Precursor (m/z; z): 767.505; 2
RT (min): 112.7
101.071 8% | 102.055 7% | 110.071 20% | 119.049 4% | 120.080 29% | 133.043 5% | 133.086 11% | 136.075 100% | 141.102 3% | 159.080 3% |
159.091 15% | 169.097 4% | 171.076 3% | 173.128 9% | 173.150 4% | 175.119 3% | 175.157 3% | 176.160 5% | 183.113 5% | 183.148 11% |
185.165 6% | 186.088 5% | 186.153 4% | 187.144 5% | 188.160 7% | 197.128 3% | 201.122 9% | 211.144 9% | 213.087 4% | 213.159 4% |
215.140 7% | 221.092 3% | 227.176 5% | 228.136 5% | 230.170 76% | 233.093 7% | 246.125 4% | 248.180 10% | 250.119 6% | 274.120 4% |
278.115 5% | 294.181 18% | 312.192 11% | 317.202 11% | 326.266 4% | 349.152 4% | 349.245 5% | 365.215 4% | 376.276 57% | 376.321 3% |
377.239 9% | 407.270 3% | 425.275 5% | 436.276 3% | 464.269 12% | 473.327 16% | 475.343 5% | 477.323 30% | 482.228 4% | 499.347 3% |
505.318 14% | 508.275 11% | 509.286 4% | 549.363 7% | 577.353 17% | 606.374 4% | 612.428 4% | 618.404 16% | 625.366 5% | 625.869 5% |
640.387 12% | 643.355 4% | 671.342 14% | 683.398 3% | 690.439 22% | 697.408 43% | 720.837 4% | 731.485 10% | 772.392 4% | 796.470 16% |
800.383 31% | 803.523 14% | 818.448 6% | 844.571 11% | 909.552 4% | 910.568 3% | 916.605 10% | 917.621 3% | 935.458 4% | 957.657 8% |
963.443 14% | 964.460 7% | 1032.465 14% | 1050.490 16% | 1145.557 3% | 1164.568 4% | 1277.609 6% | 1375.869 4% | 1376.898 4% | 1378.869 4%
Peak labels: 376.28 y1 +K[+229.1629], 505.32 y2 +E, 618.40 y3 +L, 731.49 y4 +I, 844.57 y5 +L, 957.66 y6 +L, 317.20 b1 +[+229.1629]-S, 464.27 b2 +F, 577.35 b3 +L, 690.44 b4 +L, 803.52 b5 +L, 916.61 b6 +I, 436.28 a2, 549.36 a3, 102.06 Imm-E, 120.08 Imm-F, 230.17 tag ion
Matches:
1. [+229.1629]-SFLLLILEK[+229.1629] - confident
Modifications: a TMT 6/10/11-plex tag on the N-terminus and a TMT 6/10/11-plex tag on K9
Theoretical neutral mass: 1532.9947 Da
Matched intensity: 31%
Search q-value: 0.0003
Species: Bos taurus
Precursor neutral mass: 1532.995 Da

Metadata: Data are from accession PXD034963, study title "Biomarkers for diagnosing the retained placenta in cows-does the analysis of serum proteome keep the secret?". The sample was taken from Bos taurus. Digestion: trypsin. Spectrometer: Q Exactive.